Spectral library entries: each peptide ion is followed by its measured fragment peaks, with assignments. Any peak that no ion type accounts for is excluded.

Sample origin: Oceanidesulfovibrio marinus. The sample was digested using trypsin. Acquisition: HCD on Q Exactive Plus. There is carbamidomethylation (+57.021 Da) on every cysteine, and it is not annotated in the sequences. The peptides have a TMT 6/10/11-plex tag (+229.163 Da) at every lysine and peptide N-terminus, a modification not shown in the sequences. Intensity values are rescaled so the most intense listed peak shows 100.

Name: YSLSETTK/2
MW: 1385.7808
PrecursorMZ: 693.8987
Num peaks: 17
230.170 100 whole tag
365.238 19 a1
376.275 30 y1
393.233 40 b1
477.323 16 y2
480.265 25 b2
578.371 24 y3
593.349 19 b3
680.381 10 b4
684.890 28 prec-18^2+
707.412 11 y4
794.445 31 y5
809.425 20 b5
907.530 12 y6
910.467 9 b6
994.562 30 y7
1011.523 5 b7
Estimated confidence: 0.99

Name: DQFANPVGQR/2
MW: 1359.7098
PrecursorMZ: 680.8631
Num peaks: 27
112.087 11 R-17 immonium
158.092 14 y1-17
175.119 86 y1
186.087 20 int AN
230.170 44 whole tag
286.150 11 y2-17
343.172 25 y3-17
345.196 71 b1
360.198 15 y3
473.254 24 b2
539.293 23 y5-17
556.318 37 y5
592.329 8 a3
620.323 27 b3
653.336 10 y6-17
670.361 14 y6
671.855 26 prec-18^2+
672.350 44 prec-17^2+
691.360 35 b4
741.400 18 y7
805.404 100 b5
888.470 21 y8
902.456 10 b6
999.499 8 y9-17
1001.525 28 b7
1016.528 46 y9
1186.594 10 b9
Estimated confidence: 0.99

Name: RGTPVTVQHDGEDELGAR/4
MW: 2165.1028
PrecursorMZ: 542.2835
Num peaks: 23
101.071 11 Q immonium
110.072 100 H immonium
175.119 22 y1
230.170 11 whole tag
253.093 8 int HD
303.177 19 y3
402.569 12 b9^3+
416.261 17 y4
421.258 27 b6^2+
440.912 50 b10^3+
459.919 15 b11^3+
470.792 30 b7^2+
502.933 14 b12^3+
534.822 78 b8^2+
537.780 22 prec-18^4+
538.030 27 prec-17^4+
545.303 21 y5
549.743 16 y10^2+
584.291 12 b14^3+
660.330 22 y6
789.376 7 y7
846.395 41 y8
961.422 26 y9
Estimated confidence: 0.99

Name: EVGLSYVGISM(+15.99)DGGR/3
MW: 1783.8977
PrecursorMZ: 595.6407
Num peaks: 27
136.076 100 Y immonium
175.119 6 y1
230.170 9 whole tag
289.162 22 y3
319.631 5 y6^2+
359.212 7 b1
404.188 7 y4
458.280 5 b2
487.226 5 y5-64
515.303 12 b3
551.224 7 y5
574.258 18 y6-64
628.387 16 b4
638.256 26 y6
687.343 5 y7-64
697.408 34 b5-18
715.418 39 b5
744.364 35 y8-64
751.340 5 y7
808.362 33 y8
843.431 6 y9-64
850.488 5 a6
860.471 12 b6-18
878.482 26 b6
907.430 4 y9
977.547 5 b7
1034.572 11 b8
Estimated confidence: 0.99